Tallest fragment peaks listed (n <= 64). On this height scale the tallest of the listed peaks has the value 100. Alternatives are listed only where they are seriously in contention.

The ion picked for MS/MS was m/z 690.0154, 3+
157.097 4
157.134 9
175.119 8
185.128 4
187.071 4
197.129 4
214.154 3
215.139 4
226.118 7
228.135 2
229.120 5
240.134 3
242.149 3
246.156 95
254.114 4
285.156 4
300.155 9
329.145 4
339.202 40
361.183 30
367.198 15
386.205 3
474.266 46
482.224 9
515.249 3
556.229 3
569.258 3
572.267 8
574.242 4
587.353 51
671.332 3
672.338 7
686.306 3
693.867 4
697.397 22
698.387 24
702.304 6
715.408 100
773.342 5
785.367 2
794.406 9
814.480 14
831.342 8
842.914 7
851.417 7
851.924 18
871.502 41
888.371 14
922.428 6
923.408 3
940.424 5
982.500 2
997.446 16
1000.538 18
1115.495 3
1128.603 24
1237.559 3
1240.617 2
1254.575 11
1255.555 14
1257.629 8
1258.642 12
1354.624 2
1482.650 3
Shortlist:
- (pyro)-QAAIDSNKEGAEGVQILDAR [0.99]
Mods: cyclisation to pyroglutamate on the N-terminus | Intensity explained: 81% | From protein: Rhodanese domain-containing protein (SMACR_07393, A0A8S8ZGU9) | Residues: 200-219
What each peak is: 175.12 y(1) | 246.16 y(2) | 361.18 y(3) | 474.27 y(4) | 587.35 y(5) | 715.41 y(6) | 814.48 y(7) | 871.50 y(8) | 1000.54 y(9) | 1128.60 y(11) | 1257.63 y(12) | 851.42 y(16)(2+) | 254.11 b(3) | 367.20 b(4) | 482.22 b(5) | 569.26 b(6) | 940.42 b(9) | 997.45 b(10) | 1254.58 b(13) | 229.12 y(4)-NH3(2+) | 697.40 y(6)-H2O | 698.39 y(6)-NH3 | 1240.62 y(12)-NH3 | 842.91 y(16)-NH3(2+) | 922.43 b(9)-H2O | 923.41 b(9)-NH3 | 226.12 a(3) | 339.20 a(4) | 157.10 int(GV) | 157.13 int(AI-CO) | 185.13 int(AI) | 187.07 int(EG) | 214.15 int(QI-CO) | 228.14 int(VQ) | 242.15 int(QI) | 285.16 int(GVQ) | 300.16 int(AID) | 386.21 int(KEGA)

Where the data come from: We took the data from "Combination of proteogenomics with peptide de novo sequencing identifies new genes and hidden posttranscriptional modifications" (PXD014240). The sample originates from Sordaria macrospora. Recorded for this sample: strain: R19027 (wild type); genotype: wild type; genome: PRJNA391581; material: mycelium; time: 7 days; medium: BMM liquid medium; method: trypsin digestion, pH 8. The protein sample was treated with trypsin for digestion.